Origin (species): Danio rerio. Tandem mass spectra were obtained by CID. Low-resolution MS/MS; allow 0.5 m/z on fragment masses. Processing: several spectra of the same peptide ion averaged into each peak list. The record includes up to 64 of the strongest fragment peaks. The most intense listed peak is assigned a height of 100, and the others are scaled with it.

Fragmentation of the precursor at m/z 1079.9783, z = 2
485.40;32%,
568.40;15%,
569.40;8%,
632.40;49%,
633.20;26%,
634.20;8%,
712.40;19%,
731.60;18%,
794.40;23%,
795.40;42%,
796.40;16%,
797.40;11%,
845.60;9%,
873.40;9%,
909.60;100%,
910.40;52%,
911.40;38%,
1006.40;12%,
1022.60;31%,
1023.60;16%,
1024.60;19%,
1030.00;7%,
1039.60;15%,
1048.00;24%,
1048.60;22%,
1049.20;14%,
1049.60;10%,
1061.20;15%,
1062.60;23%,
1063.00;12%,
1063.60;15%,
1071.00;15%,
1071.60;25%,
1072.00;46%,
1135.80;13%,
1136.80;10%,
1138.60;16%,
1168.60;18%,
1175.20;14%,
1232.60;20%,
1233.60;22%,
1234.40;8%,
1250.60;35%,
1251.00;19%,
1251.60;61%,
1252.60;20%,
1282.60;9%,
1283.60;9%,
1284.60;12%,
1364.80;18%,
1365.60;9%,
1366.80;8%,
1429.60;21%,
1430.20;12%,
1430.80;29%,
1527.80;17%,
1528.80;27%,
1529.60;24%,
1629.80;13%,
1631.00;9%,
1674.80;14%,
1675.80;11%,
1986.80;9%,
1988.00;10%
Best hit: DLDADTVM[Oxidation]M[Oxidation]LINYM[Oxidation]YFR (confidence 0.99)
Modified residues: oxidation on M8, oxidation on M9 and oxidation on M14
Formula: C94H143N21O31S3
Bond coverage: 10 of 16
Order not shown by the fragments: D1-D5, Y15-R17
Interpreted peaks:
485.40;32% y3,
568.40;15% y8 2+,
569.40;8% unassigned,
632.40;49% y4,
633.20;26% unassigned,
634.20;8% unassigned,
712.40;19% b7-H2O,
731.60;18% unassigned,
794.40;23% unassigned,
795.40;42% y5,
796.40;16% y5 M+1,
797.40;11% unassigned,
845.60;9% unassigned,
873.40;9% unassigned,
909.60;100% y6,
910.40;52% y6 M+1,
911.40;38% unassigned,
1006.40;12% b9-H2O,
1022.60;31% y7,
1023.60;16% y7 M+1,
1024.60;19% b9,
1030.00;7% unassigned,
1039.60;15% unassigned,
1048.00;24% unassigned,
1048.60;22% unassigned,
1049.20;14% unassigned,
1049.60;10% unassigned,
1061.20;15% unassigned,
1062.60;23% unassigned,
1063.00;12% unassigned,
1063.60;15% unassigned,
1071.00;15% precursor-H2O 2+,
1071.60;25% unassigned,
1072.00;46% unassigned,
1135.80;13% y8,
1136.80;10% y8 M+1,
1138.60;16% unassigned,
1168.60;18% unassigned,
1175.20;14% unassigned,
1232.60;20% b11-H2O,
1233.60;22% unassigned,
1234.40;8% unassigned,
1250.60;35% b11,
1251.00;19% unassigned,
1251.60;61% unassigned,
1252.60;20% unassigned,
1282.60;9% y9,
1283.60;9% y9 M+1,
1284.60;12% unassigned,
1364.80;18% b12,
1365.60;9% unassigned,
1366.80;8% unassigned,
1429.60;21% y10,
1430.20;12% unassigned,
1430.80;29% unassigned,
1527.80;17% b13,
1528.80;27% y11,
1529.60;24% unassigned,
1629.80;13% y12,
1631.00;9% y12 M+1,
1674.80;14% b14,
1675.80;11% b14 M+1,
1986.80;9% unassigned,
1988.00;10% unassigned